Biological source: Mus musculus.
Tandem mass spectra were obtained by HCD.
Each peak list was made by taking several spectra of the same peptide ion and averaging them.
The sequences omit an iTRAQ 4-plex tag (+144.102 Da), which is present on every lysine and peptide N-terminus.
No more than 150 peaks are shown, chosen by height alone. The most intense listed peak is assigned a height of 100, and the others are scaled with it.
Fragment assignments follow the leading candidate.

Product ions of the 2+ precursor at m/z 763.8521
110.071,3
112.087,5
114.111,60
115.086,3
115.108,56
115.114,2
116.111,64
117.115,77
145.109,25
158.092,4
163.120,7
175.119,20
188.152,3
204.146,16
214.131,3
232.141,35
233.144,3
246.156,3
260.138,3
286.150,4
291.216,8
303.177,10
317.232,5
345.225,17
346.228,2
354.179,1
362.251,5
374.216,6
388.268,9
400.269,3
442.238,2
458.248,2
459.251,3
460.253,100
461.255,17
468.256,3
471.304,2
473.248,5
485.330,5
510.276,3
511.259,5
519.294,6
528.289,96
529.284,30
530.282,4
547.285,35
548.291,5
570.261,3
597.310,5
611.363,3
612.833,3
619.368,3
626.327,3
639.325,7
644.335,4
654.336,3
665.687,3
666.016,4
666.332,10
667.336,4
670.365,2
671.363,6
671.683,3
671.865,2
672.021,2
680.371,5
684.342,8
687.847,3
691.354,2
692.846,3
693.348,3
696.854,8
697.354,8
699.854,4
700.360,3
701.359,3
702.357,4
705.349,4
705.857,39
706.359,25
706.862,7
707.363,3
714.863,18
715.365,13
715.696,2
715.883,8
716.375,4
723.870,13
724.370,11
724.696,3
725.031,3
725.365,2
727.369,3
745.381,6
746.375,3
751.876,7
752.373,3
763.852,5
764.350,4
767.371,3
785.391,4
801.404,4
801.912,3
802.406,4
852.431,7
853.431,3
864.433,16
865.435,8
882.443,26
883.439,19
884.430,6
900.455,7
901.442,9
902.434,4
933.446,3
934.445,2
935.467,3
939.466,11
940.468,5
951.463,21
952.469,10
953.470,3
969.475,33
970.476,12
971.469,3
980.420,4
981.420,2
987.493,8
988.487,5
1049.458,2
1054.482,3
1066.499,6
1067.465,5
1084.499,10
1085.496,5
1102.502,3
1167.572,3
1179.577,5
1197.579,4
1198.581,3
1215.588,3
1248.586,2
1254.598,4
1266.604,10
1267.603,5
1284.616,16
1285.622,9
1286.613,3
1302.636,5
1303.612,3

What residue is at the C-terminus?
The residue is arginine (R).

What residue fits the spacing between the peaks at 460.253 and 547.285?
Gap: 87.032 | Match: serine (S) | Residue mass: 87.032

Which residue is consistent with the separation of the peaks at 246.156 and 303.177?
Observed difference: 57.021. Matching residue: glycine (G). Residue mass: 57.021.

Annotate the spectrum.
112.087 = imm R-NH3; 114.111 = reporter; 115.108 = reporter; 115.114 = reporter; 116.111 = reporter; 117.115 = reporter; 145.109 = tag ion; 158.092 = y1-NH3; 175.119 = y1; 204.146 = a1; 232.141 = b1; 233.144 = b1 isotope; 246.156 = y2; 286.150 = y3-NH3; 303.177 = y3; 317.232 = a2; 345.225 = b2; 346.228 = b2 isotope; 354.179 = int PGAGA; 374.216 = y4; 442.238 = b3-H2O; 460.253 = b3; 461.255 = b3 isotope; 511.259 = y6-NH3; 519.294 = a4; 528.289 = y6; 529.284 = y6 isotope; 530.282 = y6 2nd isotope; 547.285 = b4; 548.291 = b4 isotope; 597.310 = y7-H3PO4; 626.327 = b5-H2O; 644.335 = b5; 684.342 = y8-H3PO4; 714.863 = prec-H3PO4++; 715.365 = prec-H3PO4++ isotope; 727.369 = b6-H2O; 745.381 = b6; 746.375 = b6 isotope; 763.852 = prec++; 764.350 = prec++ isotope; 785.391 = y9-H3PO4; 882.443 = y10-H3PO4; 883.439 = y10-H3PO4 isotope; 884.430 = y10-H3PO4 2nd isotope; 901.442 = b8-H3PO4; 902.434 = b8-H3PO4 isotope; 969.475 = y11-H3PO4; 970.476 = y11-H3PO4 isotope; 971.469 = y11-H3PO4 2nd isotope; 980.420 = y10; 981.420 = y10 isotope; 1084.499 = y12-H3PO4; 1085.496 = y12-H3PO4 isotope; 1197.579 = y13-H3PO4; 1198.581 = y13-H3PO4 isotope; 1254.598 = b13-H3PO4

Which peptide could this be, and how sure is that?
SLDSPTSS[Phospho]PGAGAR - firm

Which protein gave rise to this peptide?
GEM-interacting protein (Gmip, Q6PGG2), residues 433 to 446.